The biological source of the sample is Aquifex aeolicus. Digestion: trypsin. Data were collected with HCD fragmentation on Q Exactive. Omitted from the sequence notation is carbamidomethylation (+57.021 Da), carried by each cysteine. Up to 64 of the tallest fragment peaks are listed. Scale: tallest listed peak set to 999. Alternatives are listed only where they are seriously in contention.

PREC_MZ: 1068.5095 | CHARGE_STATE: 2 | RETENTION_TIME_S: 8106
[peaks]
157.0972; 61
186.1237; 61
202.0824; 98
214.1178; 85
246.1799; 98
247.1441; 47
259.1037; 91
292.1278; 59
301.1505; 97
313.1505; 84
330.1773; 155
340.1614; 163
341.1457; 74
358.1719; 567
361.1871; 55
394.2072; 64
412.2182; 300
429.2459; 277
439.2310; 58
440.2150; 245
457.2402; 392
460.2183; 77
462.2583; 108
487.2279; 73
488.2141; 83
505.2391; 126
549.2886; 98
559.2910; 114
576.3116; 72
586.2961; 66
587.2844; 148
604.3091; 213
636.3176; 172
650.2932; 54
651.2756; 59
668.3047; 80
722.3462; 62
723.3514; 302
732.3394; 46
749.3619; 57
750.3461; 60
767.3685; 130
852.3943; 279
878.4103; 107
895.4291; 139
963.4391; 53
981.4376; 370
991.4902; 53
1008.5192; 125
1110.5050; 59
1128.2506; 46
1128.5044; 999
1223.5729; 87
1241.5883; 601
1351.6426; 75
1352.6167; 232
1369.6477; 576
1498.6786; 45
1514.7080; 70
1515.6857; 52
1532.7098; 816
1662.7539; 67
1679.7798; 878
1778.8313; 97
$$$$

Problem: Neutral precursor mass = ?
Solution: 2135.004 Da, calculated as (m/z − 1.00728) × 2.

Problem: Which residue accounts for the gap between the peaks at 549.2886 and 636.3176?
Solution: The step is 87.0290; serine (S) has residue mass 87.0320 and matches it.

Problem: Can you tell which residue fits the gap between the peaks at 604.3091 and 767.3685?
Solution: The separation is 163.0594, consistent with tyrosine (Y) at residue mass 163.0633.

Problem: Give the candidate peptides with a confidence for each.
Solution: VGSNVFYQIFEESSSSEVK
Confidence: 99%

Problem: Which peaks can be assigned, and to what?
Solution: y2 +VK = 246.1799, y4 +SE = 462.2583, y5 +S = 549.2886, y6 +S = 636.3176, y7 +S = 723.3514, y8 +E = 852.3943, y9 +E = 981.4376, y10 +F = 1128.5044, y11 +I = 1241.5883, y12 +Q = 1369.6477, y13 +Y = 1532.7098, y14 +F = 1679.7798, b2 +VG = 157.0972, b4 +SN = 358.1719, b5 +V = 457.2402, b6 +F = 604.3091, b7 +Y = 767.3685, b8 +Q = 895.4291, b9 +I = 1008.5192, y11-H2O = 1223.5729, y12-H2O = 1351.6426, y12-NH3 = 1352.6167, y13-H2O = 1514.7080, y13-NH3 = 1515.6857, y14-NH3 = 1662.7539, b4-H2O = 340.1614, b4-NH3 = 341.1457, b5-H2O = 439.2310, b5-NH3 = 440.2150, b6-H2O = 586.2961, b6-NH3 = 587.2844, b7-H2O = 749.3619, b7-NH3 = 750.3461, b8-NH3 = 878.4103, b9-NH3 = 991.4902, a4 = 330.1773, a5 = 429.2459, a6 = 576.3116, int. NV-CO = 186.1237, int. SN = 202.0824, int. NV = 214.1178, int. VF = 247.1441, int. GSN = 259.1037, int. YQ = 292.1278, int. SNV = 301.1505, int. NVF = 361.1871

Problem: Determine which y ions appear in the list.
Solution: y2, y4, y5, y6, y7, y8, y9, y10, y11, y12, y13 and y14.

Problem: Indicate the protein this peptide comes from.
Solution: Gcp-like domain-containing protein (aq_082, O66494), residues 111 to 129.

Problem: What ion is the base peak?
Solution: At m/z 1128.5044: y10, corresponding to the last 10 residues (FEESSSSEVK), charge 1+.

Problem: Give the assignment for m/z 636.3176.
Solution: m/z 636.3176: y6, the last 6 residues (SSSEVK), charge 1+.